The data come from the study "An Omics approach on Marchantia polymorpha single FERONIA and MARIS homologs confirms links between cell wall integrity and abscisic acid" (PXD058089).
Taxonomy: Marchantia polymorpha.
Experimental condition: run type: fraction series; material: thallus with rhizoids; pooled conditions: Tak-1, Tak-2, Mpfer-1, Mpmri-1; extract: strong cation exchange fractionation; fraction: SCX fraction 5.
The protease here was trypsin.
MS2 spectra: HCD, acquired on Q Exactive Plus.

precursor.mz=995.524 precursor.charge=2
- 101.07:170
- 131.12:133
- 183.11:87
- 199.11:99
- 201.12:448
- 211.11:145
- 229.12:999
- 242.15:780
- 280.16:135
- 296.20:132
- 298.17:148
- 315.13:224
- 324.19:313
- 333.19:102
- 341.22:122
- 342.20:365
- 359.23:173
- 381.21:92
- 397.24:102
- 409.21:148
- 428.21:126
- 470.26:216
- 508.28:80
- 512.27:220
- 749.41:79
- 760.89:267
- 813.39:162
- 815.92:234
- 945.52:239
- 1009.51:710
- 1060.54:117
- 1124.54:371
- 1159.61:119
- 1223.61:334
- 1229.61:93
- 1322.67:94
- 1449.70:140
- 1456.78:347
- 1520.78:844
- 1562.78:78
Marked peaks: y2 +WK = 333.19, y6 = 813.39, y8 +PV = 1009.51, y9 +D = 1124.54, y10 +V = 1223.61, y11 +V = 1322.67, y13 +PT = 1520.78, y13(2+) = 760.89, b2 +EV = 229.12, b3 +I = 342.20, b4 +Q = 470.26, y8-CH4SO = 945.52, y9-CH4SO = 1060.54, y10-CH4SO = 1159.61, y13-CH4SO = 1456.78, y14-H2O(2+) = 815.92, b2-H2O = 211.11, b3-H2O = 324.19, a2 = 201.12, int(PT) = 199.11, int(IQ) = 242.15, int(PTV-H2O) = 280.16, int(PTV) = 298.17, int(VIQ) = 341.22, int(PTVV) = 397.24, int(PTVVD) = 512.27, imm(Q) = 101.07
Peptide call: EVIQPTVVDPVSFM[+15.9949]VWK
Confidence: 0.99
Calculated mass: 1989.0281 Da | Explained intensity: 84% | Bond coverage: 9 of 16 | Protein: methylenetetrahydrofolate reductase (NADH) (AXG93_544s1010, A0A176VGK9) | Species: Marchantia polymorpha | Residues whose order the peaks leave open: E1-V2, P5-T6, P10-V11, S12-V15, W16-K17
Likely co-fragmented peptide: ANEILGYDLLDVC[+57.0215]VNGPK/2 at m/z 995.50, with b3 = 315.13, b4 = 428.21, y11 = 1229.61, y13 = 1449.70, y14 = 1562.78